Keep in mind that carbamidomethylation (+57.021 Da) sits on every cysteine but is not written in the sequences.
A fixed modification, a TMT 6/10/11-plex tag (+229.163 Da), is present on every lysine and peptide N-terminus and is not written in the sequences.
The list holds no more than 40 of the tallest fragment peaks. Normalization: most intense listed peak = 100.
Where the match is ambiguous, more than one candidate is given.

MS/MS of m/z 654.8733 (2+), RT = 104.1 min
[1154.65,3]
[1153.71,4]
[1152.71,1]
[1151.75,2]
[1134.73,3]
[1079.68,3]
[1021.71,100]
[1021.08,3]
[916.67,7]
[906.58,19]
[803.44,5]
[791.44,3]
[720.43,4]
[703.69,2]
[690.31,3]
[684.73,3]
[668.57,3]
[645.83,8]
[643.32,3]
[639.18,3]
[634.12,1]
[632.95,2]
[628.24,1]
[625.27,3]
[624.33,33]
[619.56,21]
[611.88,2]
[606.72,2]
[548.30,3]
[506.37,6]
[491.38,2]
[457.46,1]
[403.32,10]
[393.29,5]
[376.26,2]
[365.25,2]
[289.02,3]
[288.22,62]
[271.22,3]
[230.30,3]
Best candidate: YLLTADDLR
Confidence: very strong
Alternative assignments: none found
PTMs: only the fixed ones | Calculated monoisotopic mass: 1307.7288 Da | Precursor error: +2.5 ppm | Intensity explained: 75% | Backbone bonds with an ion: 8 of 8 | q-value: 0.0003 | Source protein: Microtubule-associated protein (PAPYR_2666, A0ABQ8UT06) | Protein positions: 1552-1560 | Protein's organism: Paratrimastix pyriformis | Neutral mass: 1307.732 Da | Order taken from the database: none
Matched peaks: y2-NH3 271.22; y2 288.22; a1 365.25; b1 393.29; y3 403.32; b2 506.37; b3 619.56; p-H2O++ 645.83; y6 690.31; b4 720.43; b5 791.44; y7 803.44; b6 906.58; y8 916.67; b7 1021.71; b8 1134.73

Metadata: Derived from Paratrimastix pyriformis. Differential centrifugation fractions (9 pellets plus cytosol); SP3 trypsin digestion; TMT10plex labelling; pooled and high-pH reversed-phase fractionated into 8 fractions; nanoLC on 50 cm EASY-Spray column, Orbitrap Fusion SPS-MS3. Sample conditions: material: cells; tmt channels: differential centrifugation subcellular fractions (LOPIT). Protein cleavage by trypsin. Instrument and fragmentation method: Orbitrap Fusion, CID. MS2 resolution: low (0.5 m/z tolerance).